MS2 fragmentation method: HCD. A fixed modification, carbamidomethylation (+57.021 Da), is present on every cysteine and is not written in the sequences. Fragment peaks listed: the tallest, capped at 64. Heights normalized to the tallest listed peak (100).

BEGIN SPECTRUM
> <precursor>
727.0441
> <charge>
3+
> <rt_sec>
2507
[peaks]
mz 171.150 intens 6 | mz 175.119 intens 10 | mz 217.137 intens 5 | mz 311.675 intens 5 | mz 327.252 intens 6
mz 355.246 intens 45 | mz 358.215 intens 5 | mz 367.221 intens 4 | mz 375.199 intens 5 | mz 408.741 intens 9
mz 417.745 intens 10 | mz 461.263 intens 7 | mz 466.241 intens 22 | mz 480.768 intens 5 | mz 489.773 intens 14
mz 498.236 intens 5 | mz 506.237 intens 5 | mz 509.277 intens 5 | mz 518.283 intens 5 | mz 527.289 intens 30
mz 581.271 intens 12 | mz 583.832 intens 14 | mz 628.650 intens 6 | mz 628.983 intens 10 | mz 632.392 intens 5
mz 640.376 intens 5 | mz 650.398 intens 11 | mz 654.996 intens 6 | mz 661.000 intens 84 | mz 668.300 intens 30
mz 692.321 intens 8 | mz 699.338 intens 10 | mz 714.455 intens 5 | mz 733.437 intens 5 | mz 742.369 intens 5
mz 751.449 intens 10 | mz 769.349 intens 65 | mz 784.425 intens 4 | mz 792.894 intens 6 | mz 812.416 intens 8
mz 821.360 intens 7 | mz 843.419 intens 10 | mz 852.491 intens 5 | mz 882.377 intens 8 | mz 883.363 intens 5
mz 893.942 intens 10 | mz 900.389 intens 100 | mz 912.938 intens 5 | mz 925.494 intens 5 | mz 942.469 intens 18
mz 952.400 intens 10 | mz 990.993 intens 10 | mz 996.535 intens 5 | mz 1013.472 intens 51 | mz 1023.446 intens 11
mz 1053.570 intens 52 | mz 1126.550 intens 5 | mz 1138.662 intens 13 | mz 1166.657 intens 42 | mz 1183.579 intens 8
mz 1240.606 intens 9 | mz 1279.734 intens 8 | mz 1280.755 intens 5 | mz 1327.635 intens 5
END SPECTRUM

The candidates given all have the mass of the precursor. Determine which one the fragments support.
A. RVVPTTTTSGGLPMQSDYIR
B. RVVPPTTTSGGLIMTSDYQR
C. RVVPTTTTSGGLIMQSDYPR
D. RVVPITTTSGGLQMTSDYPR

Candidate B. For the b and y ions, the match counts are 3 for A, 22 for B, 3 for C and 3 for D.

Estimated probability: 0.99
Peak assignments: y1+ 175.119, a3+ 327.252, b3+ 355.246, internal LIM 358.215, b7-H2O++ 367.221, b8-H2O++ 417.745, b9-H2O++ 461.263, y3+ 466.241, b10-H2O++ 489.773, y8-H2O++ 498.236, b11-H2O++ 518.283, b11++ 527.289, y4+ 581.271, b12++ 583.832, b6-H2O+ 632.392, b13++ 640.376, b6+ 650.398, y5+ 668.300, b7-H2O+ 733.437, b7+ 751.449, y6+ 769.349, b8+ 852.491, y7-H2O+ 882.377, y7-NH3+ 883.363, y7+ 900.389, y17++ 912.938, y8+ 1013.472, b11+ 1053.570, y9+ 1126.550, a12+ 1138.662, b12+ 1166.657, y10+ 1183.579, y11+ 1240.606, b13+ 1279.734, y12+ 1327.635